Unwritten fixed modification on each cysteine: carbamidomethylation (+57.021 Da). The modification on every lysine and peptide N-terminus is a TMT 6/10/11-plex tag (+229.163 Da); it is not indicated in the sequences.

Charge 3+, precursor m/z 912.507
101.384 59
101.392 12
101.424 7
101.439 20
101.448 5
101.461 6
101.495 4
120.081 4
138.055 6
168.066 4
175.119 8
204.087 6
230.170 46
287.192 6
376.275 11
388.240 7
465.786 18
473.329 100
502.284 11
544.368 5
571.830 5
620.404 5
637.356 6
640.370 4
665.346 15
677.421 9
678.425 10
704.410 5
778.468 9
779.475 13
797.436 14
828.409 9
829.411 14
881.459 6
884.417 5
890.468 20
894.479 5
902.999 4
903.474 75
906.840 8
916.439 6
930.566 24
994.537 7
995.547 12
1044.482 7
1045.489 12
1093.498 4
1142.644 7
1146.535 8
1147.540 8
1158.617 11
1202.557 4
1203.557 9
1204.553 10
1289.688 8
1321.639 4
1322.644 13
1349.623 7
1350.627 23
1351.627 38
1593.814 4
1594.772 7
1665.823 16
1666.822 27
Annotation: y1 175.119; y6 704.410; y9(2+) 640.370; y12(2+) 797.436; y14(2+) 903.474; b4 930.566; b4(2+) 465.786; b6 1142.644; b6(2+) 571.830; y14-18(2+) 894.479; b11-17(2+) 829.411; precursor-17(3+) 906.840; F immonium 120.081; tag ion 230.170
Assignment: VKEDPDQGESMKPLTFAR
P(correct): 0.90
Modifications: only the fixed ones | Molecular formula: C112[13C]12H202N27[15N]3O36S | Calculated monoisotopic mass: 2734.4932 Da | Share of listed intensity explained: 28% | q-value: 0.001 | Source protein: Glycosyltransferase 8 domain-containing protein 1 (Glt8d1, Q6AYF6) | Location: 137-154 | Taxon: Rattus norvegicus | Residues whose order the peaks leave open: V1-D4, P5-D6, Q7-E9, S10-K12, P13-A17
Further peaks fit a co-eluting peptide: GTNYYSETGFPK (2+), giving y1 376.275; b2 388.240; y2 473.329; b3 502.284; b4 665.346; y4 677.421; y5 778.468; b5 828.409; y7 994.537; b7 1044.482; b9 1202.557; b10 1349.623

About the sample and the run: Organism: Rattus norvegicus. The sample: material: adenohypophysis; multiplexed conditions: negative control and GnRH (gonadorelin) treated. The peptides result from digestion with trypsin. For these measurements the instrument was Q Exactive HF and fragmentation was done by HCD.